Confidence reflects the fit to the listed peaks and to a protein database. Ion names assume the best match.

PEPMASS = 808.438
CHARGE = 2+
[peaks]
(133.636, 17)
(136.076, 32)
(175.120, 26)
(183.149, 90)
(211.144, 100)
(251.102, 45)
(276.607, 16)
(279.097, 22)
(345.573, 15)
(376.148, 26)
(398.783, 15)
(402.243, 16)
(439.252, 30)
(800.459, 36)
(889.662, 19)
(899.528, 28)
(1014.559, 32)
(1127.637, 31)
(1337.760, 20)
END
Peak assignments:
y1	175.120
y3	402.243
y7	800.459
y8	899.528
y9	1014.559
y10	1127.637
y12	1337.760
b2	279.097
b3	376.148
a2	251.102
int. PL-CO	183.149
int. PL	211.144
int. PLID	439.252
Y immonium	136.076
Candidate: DYPLIDVGVLELNR, probability 0.99
Modifications: none
Formula: C73H118N18O23

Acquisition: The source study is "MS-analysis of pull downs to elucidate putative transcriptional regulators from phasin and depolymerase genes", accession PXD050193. Organism of origin: Cupriavidus necator H16. Sample details: strain: Re2058/pCB113 (derived from H16); material: promoter pull-down eluate from crude protein extract; medium: mineral salts medium with canola oil and urea; treatment: promoter DNA pull-down. The digesting enzyme was trypsin. Instrument used: Q Exactive HF. Where isotope peaks gave a fragment's charge, it was converted to its singly charged m/z.